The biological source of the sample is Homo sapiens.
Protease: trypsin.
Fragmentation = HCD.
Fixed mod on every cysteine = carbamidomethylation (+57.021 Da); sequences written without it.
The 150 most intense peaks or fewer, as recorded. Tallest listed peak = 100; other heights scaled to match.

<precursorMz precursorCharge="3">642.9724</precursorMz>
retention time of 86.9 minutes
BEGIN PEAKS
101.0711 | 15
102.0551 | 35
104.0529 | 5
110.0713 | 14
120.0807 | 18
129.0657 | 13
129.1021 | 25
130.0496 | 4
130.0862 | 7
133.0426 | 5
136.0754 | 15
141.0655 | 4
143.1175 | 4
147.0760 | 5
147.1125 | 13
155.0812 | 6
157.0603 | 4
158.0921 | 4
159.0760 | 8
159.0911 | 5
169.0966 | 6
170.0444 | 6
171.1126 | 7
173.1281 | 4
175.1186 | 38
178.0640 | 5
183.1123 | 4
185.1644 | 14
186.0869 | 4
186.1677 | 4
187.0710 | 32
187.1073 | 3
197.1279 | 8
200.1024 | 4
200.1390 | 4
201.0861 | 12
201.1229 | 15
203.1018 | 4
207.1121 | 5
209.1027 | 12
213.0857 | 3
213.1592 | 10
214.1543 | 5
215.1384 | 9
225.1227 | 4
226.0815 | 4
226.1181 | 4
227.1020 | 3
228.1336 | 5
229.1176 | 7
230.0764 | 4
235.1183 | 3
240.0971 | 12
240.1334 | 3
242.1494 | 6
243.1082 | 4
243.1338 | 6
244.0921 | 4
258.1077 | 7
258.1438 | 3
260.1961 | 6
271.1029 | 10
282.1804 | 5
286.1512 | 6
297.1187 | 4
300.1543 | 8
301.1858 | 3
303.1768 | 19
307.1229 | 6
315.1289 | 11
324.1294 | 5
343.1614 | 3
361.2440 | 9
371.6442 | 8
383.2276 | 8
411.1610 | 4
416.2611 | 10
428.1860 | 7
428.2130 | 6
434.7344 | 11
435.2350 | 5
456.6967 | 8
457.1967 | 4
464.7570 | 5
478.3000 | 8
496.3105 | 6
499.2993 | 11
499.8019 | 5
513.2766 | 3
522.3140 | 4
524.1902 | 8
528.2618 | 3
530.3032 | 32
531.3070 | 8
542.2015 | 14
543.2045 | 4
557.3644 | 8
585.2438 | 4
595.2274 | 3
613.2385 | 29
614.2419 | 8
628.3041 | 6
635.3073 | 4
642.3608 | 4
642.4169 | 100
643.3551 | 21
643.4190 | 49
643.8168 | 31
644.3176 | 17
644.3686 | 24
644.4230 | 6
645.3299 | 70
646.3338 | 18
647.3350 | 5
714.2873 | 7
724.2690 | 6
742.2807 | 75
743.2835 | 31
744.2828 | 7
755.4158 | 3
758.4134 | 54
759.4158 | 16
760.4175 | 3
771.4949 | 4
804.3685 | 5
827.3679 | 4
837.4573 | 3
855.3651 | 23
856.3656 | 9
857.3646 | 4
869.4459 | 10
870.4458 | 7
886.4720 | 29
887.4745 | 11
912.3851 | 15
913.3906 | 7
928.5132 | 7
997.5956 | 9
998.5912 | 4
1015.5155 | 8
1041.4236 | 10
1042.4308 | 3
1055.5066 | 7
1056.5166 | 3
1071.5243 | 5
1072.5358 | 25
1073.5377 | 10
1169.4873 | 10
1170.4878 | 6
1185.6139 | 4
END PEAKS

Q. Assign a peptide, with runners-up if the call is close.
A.
  HADSMAELGEQIDNLQR - 99%

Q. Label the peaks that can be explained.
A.
  101.0711 imm(Q)
  102.0551 imm(E)
  104.0529 imm(M)
  110.0713 imm(H)
  143.1175 LG-CO internal
  158.0921 y1-NH3+
  159.0760 AD-CO internal
  171.1126 LG internal
  175.1186 y1+
  187.0710 AD internal
  200.1390 NL-CO internal
  201.0861 AE internal
  201.1229 ID-CO internal
  209.1027 b2+
  214.1543 QI-CO internal
  215.1384 EL-CO internal
  225.1227 EL-H2O internal
  228.1336 NL internal
  229.1176 ID internal
  230.0764 DN internal
  240.0971 EQ-H2O internal
  242.1494 QI internal
  243.1338 EL internal
  258.1077 EQ internal
  286.1512 y2-NH3+
  297.1187 GEQ-H2O internal
  300.1543 ELG internal
  303.1768 y2+
  307.1229 b6++
  315.1289 GEQ internal
  324.1294 b3+
  343.1614 IDN internal
  371.6442 b7++
  411.1610 b4+
  416.2611 y3+
  428.1860 b8++
  428.2130 LGEQ internal
  434.7344 y7-H2O++
  435.2350 y7-H2O++ 13C
  456.6967 b9++
  457.1967 b9++ 13C
  513.2766 y4-NH3+
  524.1902 b5-H2O+
  528.2618 y9-NH3++
  530.3032 y4+
  531.3070 y4+ 13C
  542.2015 b5+
  543.2045 b5+ 13C
  585.2438 b11++
  595.2274 b6-H2O+
  613.2385 b6+
  614.2419 b6+ 13C
  628.3041 y5-NH3+
  645.3299 y5+
  646.3338 y5+ 13C
  647.3350 y5+ 13C2
  714.2873 a7+
  724.2690 b7-H2O+
  742.2807 b7+
  743.2835 b7+ 13C
  744.2828 b7+ 13C2
  758.4134 y6+
  759.4158 y6+ 13C
  760.4175 y6+ 13C2
  827.3679 a8+
  855.3651 b8+
  856.3656 b8+ 13C
  857.3646 b8+ 13C2
  869.4459 y7-NH3+
  870.4458 y7-NH3+ 13C
  886.4720 y7+
  887.4745 y7+ 13C
  912.3851 b9+
  913.3906 b9+ 13C
  1015.5155 y8+
  1041.4236 b10+
  1042.4308 b10+ 13C
  1055.5066 y9-NH3+
  1056.5166 y9-NH3+ 13C
  1072.5358 y9+
  1073.5377 y9+ 13C
  1169.4873 b11+
  1170.4878 b11+ 13C
  1185.6139 y10+

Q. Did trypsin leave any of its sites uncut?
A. Missed sites: 0.

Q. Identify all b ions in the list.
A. b2, b3, b4, b5, b6, b7, b8, b9, b10 and b11.

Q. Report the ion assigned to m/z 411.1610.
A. m/z 411.1610, ion b4+, the first 4 residues (HADS), charge 1+.

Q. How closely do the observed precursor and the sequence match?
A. The expected m/z is 642.9707, making the error +2.7 ppm.